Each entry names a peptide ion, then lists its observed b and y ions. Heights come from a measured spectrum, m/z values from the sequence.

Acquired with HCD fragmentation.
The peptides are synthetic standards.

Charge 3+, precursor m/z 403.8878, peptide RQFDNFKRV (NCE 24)
118.086 1 y1
201.645 3 y3^2
274.135 7 b4^2
274.187 17 y2
275.179 27 y4^2
285.167 36 b2
331.156 2 b5^2
332.200 74 y5^2
389.714 6 y6^2
402.282 75 y3
432.235 25 b3
463.248 3 y7^2
527.277 2 y8^2
546.789 2 b8^2
547.262 100 b4
549.351 39 y4
661.305 47 b5
663.394 14 y5
778.421 4 y6
808.374 4 b6
925.489 2 y7

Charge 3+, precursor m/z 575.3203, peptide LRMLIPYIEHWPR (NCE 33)
175.119 22 y1
201.120 7 b3^2
270.192 2 b2
272.172 34 y2
298.159 33 y4^2
314.204 2 b5^2
362.680 7 y5^2
362.731 25 b6^2
401.233 6 b3
419.222 10 y6^2
444.262 2 b7^2
458.251 46 y3
500.754 2 y7^2
514.317 40 b4
549.280 28 y8^2
595.310 61 y4
627.401 100 b5
633.855 9 b10^2
724.353 71 y5
726.895 2 b11^2
775.421 4 b12^2
805.935 2 y12^2
837.437 43 y6
887.517 62 b7
1000.500 15 y7
1097.553 21 y8
1129.644 22 b9

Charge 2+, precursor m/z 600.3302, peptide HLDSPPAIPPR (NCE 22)
175.119 3 y1
251.150 84 b2
366.177 25 b3
369.224 47 y3
453.209 27 b4
650.398 4 y6
747.451 40 y7
831.436 35 b8
834.483 34 y8
949.510 100 y9
1062.594 21 y10

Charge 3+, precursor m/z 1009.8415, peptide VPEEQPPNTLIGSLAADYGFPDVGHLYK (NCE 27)
147.113 5 y1
197.128 7 b2
310.176 9 y2
326.171 6 b3
423.260 7 y3
455.214 13 b4
464.748 14 y8^2
538.282 6 y9^2
560.319 5 y4
566.793 4 y10^2
583.272 74 b5
617.341 18 y5
648.325 14 y11^2
680.325 5 b6
705.838 4 y12^2
716.409 23 y6
741.357 7 y13^2
776.875 8 y14^2
777.378 6 b7
831.436 5 y7
833.417 4 y15^2
876.933 1 y16^2
891.421 7 b8
905.444 5 y17^2
928.489 100 y8
961.986 4 y18^2
992.468 17 b9
1018.528 2 y19^2
1069.052 3 y20^2
1075.557 21 y9
1105.552 42 b10
1132.579 63 y10
1174.600 5 y22^2
1218.636 31 b11
1223.126 73 y23^2
1275.658 7 b12
1287.155 3 y24^2
1295.642 27 y11
1303.132 3 b25^2
1351.677 4 y25^2
1359.674 4 b26^2
1362.690 8 b13
1410.669 33 y12
1416.198 3 y26^2
1441.206 3 b27^2
1464.724 2 y27^2
1475.774 5 b14
1481.706 29 y13
1546.811 5 b15
1552.743 26 y14
1617.848 2 b16
1665.827 2 y15
1732.875 4 b17
1752.859 2 y16
1809.881 7 y17
1922.965 2 y18

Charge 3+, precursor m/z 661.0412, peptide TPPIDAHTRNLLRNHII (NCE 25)
132.102 2 y1
199.108 21 b2
245.186 1 y2
296.160 2 b3
524.271 1 b5
574.854 2 y9^2
652.389 6 y5
693.907 2 y11^2
729.426 7 y12^2
786.940 6 y13^2
843.482 6 y14^2
868.969 5 b15^2
892.008 100 y15^2
940.534 1 y16^2

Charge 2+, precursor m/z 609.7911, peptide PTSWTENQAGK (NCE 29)
147.113 7 y1
199.108 45 b2
204.134 19 y2
275.171 9 y3
286.140 17 b3
403.230 5 y4
467.225 4 y8^2
472.219 6 b4
517.273 14 y5
573.267 2 b5
646.315 18 y6
702.309 4 b6
747.363 60 y7
933.442 34 y8
944.411 2 b8
1020.474 100 y9
1121.522 51 y10